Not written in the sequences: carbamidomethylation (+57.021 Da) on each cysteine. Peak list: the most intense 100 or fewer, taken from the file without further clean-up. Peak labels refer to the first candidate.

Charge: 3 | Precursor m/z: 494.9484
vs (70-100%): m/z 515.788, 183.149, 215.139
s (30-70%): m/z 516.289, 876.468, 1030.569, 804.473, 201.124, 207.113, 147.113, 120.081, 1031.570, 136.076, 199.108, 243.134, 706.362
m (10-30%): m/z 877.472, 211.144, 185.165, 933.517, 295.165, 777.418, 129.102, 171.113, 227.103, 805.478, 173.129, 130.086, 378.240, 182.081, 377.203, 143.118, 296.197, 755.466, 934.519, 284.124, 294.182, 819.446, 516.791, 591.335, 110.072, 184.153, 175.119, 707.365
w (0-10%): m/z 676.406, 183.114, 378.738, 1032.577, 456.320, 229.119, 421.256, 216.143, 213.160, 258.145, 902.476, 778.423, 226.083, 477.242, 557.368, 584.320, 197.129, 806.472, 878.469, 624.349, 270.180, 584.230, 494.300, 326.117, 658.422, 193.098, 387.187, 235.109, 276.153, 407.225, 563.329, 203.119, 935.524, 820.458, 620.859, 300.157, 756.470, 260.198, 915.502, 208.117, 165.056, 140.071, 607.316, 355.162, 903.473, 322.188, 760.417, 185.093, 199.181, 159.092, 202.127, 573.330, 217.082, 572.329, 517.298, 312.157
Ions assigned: 129.102: y1-18 | 130.086: y1-17 | 136.076: immonium Y | 147.113: y1 | 215.139: a2 | 216.143: a2 isotope | 243.134: b2 | 284.124: int(PEG) | 355.162: int(PEGA) | 407.225: y3 | 515.788: y9(2+) | 516.289: y9(2+) isotope | 516.791: y9(2+) 2nd isotope | 517.298: y9(2+) 3rd isotope | 563.329: y4 | 572.329: y10(2+) | 620.859: y11(2+) | 624.349: int(PEGAIR) | 804.473: y7 | 805.478: y7 isotope | 915.502: y8-18 | 933.517: y8 | 934.519: y8 isotope | 935.524: y8 2nd isotope | 1030.569: y9 | 1031.570: y9 isotope | 1032.577: y9 2nd isotope
ID: IEPLPEGAIRPYK
Match probability: 99%
Monoisotopic mass: 1481.8242 Da | Precursor error: -0.6 ppm | Bonds covered: 8 of 12 | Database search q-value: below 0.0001 | Measured neutral mass: 1481.823 Da

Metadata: Protease for the digest: trypsin. Fragmentation type: HCD.